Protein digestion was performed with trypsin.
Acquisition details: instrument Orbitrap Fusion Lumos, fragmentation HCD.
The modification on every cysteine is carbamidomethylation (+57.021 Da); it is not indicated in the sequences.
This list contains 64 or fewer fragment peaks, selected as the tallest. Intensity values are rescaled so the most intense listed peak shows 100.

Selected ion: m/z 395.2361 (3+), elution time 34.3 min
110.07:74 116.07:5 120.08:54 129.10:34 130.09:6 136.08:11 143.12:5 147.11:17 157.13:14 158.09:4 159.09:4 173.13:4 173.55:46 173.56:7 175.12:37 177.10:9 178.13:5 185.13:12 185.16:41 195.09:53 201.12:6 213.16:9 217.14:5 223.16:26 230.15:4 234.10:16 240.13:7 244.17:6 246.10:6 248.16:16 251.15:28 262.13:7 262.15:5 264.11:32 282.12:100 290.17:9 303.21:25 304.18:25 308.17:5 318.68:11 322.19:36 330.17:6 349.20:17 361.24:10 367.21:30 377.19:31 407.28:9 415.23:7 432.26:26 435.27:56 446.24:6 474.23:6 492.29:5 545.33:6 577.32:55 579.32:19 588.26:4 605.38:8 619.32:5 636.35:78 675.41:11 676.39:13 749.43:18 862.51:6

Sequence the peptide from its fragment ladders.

Taking the precursor at m/z 395.2361 with its charge of 3+, we get a neutral mass of 1182.686 Da.

From a start of water plus a proton (19.018), the y ions read from the C-terminal end:
y1 175.12: +156.10 = R
y2 303.21: +128.09 = K
y3 432.26: +129.05 = E
y4 579.32: +147.06 = F
y5 636.35: +57.03 = G
y6 749.43: +113.08 = L/I
y7 862.51: +113.08 = L/I
From the last y ion to the intact peptide (MH+): 321.18 = unidentified residues

Series: b; read from: N-terminus; start: a proton (1.007):
b2 251.15: +250.14 = possibly H + L/I (order not shown)
b3 322.19: +71.04 = A
b4 435.27: +113.08 = L/I
b6 605.38: +170.11 = possibly A + V, or G + L/I (order not shown)

These singly charged ions give only part of the sequence: <250.14>ALLGFEKR. L is written for L/I.

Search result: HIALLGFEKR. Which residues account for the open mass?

HI weighs 250.143, for the gap of 250.14.
The peptide's calculated mass is 1182.687 Da.

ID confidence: 0.99
Marked peaks: 636.35 = y5, 110.07 = Imm-H, 435.27 = b4, 120.08 = Imm-F, 175.12 = y1, 322.19 = b3, 251.15 = b2, 223.16 = a2, 432.26 = y3, 304.18 = b3-H2O, 303.21 = y2, 579.32 = y4, 749.43 = y6, 157.13 = internal-IA-CO, 185.13 = internal-IA, 318.68 = y5^2, 407.28 = a4, 290.17 = y4^2, 605.38 = b6, 415.23 = y3-NH3, 862.51 = y7, 619.32 = y5-NH3, 158.09 = y1-NH3